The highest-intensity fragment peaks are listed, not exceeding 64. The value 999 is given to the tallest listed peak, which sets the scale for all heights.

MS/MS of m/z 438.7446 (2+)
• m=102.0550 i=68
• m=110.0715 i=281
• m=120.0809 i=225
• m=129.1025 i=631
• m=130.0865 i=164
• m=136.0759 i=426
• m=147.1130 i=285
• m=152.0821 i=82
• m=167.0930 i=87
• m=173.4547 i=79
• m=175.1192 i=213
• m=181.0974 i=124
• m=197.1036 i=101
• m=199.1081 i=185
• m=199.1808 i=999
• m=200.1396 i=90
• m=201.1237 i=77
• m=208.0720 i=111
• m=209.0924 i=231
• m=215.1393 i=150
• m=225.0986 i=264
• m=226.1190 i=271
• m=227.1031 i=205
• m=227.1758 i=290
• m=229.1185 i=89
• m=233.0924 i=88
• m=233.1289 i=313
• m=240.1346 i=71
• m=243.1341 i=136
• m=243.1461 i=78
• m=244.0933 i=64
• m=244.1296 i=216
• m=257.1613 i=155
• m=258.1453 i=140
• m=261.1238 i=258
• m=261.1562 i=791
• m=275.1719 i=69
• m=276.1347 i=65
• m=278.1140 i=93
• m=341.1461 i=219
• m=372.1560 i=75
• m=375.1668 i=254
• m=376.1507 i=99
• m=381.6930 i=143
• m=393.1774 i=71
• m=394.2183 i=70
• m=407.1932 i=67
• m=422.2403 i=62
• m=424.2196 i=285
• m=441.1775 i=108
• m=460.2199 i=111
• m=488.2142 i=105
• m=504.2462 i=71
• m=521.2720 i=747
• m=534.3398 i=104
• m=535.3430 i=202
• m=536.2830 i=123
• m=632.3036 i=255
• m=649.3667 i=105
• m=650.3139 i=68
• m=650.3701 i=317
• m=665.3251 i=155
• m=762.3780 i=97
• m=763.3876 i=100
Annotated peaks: a2 at 199.1808, y2 at 261.1562, y4 at 521.2720, y1-H2O at 129.1025, Y immonium at 136.0759, b2 at 227.1758, y3 at 424.2196, y1 at 147.1130, y5-H2O at 632.3036, int PYN at 375.1668, y2-NH3 at 244.1296, y1-NH3 at 130.0865, y2-H2O at 243.1461, y4-NH3 at 504.2462, E immonium at 102.0550, y5 at 650.3139, y3-NH3 at 407.1932
Potential peptides:
  ILEPYNK - more likely than not
  IIEPYNK - less likely
Observed mass: 875.475 Da

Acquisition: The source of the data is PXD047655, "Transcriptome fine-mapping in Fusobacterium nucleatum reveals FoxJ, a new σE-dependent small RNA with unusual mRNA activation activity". The sample was taken from Fusobacterium nucleatum subsp. nucleatum ATCC 23726. Conditions of this sample: strain: ATCC 23726; material: cells; genome: NZ_CP028109.1. The digest was prepared with trypsin. Note that the data were acquired on Orbitrap Fusion with HCD fragmentation.